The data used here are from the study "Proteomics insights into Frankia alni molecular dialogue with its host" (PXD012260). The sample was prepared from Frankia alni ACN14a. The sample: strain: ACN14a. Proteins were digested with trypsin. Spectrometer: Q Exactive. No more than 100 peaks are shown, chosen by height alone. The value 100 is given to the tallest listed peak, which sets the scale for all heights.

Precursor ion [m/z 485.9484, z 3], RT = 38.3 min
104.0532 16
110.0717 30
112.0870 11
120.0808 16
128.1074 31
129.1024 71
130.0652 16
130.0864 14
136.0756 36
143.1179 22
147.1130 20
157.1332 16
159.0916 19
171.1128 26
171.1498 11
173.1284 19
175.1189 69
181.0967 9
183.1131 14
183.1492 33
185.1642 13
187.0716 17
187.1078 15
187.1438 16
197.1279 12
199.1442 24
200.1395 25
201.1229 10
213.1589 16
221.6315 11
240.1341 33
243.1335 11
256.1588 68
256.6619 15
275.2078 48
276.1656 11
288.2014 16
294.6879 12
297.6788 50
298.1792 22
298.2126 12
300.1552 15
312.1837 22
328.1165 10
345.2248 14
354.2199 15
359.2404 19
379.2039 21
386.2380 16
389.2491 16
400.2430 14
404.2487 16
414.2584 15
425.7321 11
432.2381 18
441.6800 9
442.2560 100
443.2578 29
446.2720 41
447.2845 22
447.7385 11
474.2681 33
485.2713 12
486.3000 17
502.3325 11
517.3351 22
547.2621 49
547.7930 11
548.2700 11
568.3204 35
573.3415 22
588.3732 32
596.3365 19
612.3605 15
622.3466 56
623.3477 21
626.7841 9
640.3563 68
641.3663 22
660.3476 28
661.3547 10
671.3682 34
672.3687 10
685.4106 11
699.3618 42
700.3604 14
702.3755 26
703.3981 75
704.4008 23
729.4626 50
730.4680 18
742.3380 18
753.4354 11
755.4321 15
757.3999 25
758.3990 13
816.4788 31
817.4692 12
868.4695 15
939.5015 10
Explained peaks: 147.1130 -> y1 | 275.2078 -> y2 | 404.2487 -> y3 | 517.3351 -> y4 | 588.3732 -> y5 | 294.6879 -> y5^2 | 703.3981 -> y6 | 816.4788 -> y7 | 442.2560 -> b3 | 221.6315 -> b3^2 | 640.3563 -> b5 | 753.4354 -> b6 | 868.4695 -> b7 | 939.5015 -> b8 | 129.1024 -> y1-H2O | 130.0864 -> y1-NH3 | 386.2380 -> y3-H2O | 120.0808 -> b2-NH3^2 | 622.3466 -> b5-H2O | 425.7321 -> b7-H2O^2 | 414.2584 -> a3 | 612.3605 -> a5 | 300.1552 -> internal LDA | 112.0870 -> immonium R-NH3 | 159.0916 -> immonium W | 443.2578 -> b3 M+1 | 623.3477 -> b5-H2O M+1 | 704.4008 -> y6 M+1
Assignment: RVWPTLDALEKK - 0.99
Modifications: none | Chemical formula: C67H110N18O18 | Theoretical neutral mass: 1454.8245 Da | Mass error: -0.8 ppm | Explained intensity: 34% | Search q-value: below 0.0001 | Taxon: Frankia alni